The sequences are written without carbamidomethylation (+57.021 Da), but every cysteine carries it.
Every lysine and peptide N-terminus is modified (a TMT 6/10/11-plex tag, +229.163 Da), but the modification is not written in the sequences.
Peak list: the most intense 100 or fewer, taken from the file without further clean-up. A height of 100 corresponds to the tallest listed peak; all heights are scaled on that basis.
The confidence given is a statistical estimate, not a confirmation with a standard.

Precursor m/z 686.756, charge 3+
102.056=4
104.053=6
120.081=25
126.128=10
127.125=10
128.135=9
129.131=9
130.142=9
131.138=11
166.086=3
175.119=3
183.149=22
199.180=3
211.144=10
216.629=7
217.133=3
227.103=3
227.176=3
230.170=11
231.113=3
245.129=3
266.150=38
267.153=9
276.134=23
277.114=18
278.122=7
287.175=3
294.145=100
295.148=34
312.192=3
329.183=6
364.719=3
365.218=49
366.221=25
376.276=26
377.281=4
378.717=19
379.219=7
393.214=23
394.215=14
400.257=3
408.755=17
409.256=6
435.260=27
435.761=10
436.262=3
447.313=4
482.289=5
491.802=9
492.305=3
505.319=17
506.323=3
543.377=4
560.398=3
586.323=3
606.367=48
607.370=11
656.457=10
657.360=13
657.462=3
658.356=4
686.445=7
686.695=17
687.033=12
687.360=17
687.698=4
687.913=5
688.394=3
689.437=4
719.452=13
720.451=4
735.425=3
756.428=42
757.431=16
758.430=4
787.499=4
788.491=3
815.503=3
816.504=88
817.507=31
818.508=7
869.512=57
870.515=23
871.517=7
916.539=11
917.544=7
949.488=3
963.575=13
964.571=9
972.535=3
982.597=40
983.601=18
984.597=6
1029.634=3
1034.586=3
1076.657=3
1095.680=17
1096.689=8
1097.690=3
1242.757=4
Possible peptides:
#1 PVCAVLLLFPITEK | confident
Modified residues: only the fixed ones
Bonds covered: 11 of 13
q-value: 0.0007
Taxon: Rattus norvegicus
Neutral mass: 2057.246 Da
Order not fixed by the main ion series: P1-C3
Peak identities: {"102.056": "imm. E", "120.081": "imm. F", "126.128": "reporter ion", "127.125": "reporter ion", "128.135": "reporter ion", "129.131": "reporter ion", "130.142": "reporter ion", "131.138": "reporter ion", "183.149": "internal-PI-CO", "199.180": "internal-LL-CO", "211.144": "internal-PI", "217.133": "internal-FP-CO", "227.176": "internal-LL", "230.170": "cleaved tag", "245.129": "internal-FP", "312.192": "internal-PIT", "376.276": "y1", "377.281": "y1 isotope", "408.755": "y5++", "409.256": "y5++ isotope", "482.289": "y6++", "505.319": "y2", "506.323": "y2 isotope", "586.323": "b3", "606.367": "y3", "607.370": "y3 isotope", "657.360": "b4", "719.452": "y4", "720.451": "y4 isotope", "756.428": "b5", "757.431": "b5 isotope", "758.430": "b5 2nd isotope", "816.504": "y5", "817.507": "y5 isotope", "818.508": "y5 2nd isotope", "869.512": "b6", "870.515": "b6 isotope", "871.517": "b6 2nd isotope", "963.575": "y6", "964.571": "y6 isotope", "982.597": "b7", "983.601": "b7 isotope", "984.597": "b7 2nd isotope", "1076.657": "y7", "1095.680": "b8", "1096.689": "b8 isotope", "1097.690": "b8 2nd isotope", "1242.757": "b9"}

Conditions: Sample: Rattus norvegicus. Conditions of this sample: material: adenohypophysis; multiplexed conditions: negative control and GnRH (gonadorelin) treated. Cleavage enzyme: trypsin. Peptides were fragmented with HCD and the spectra were recorded on Q Exactive HF.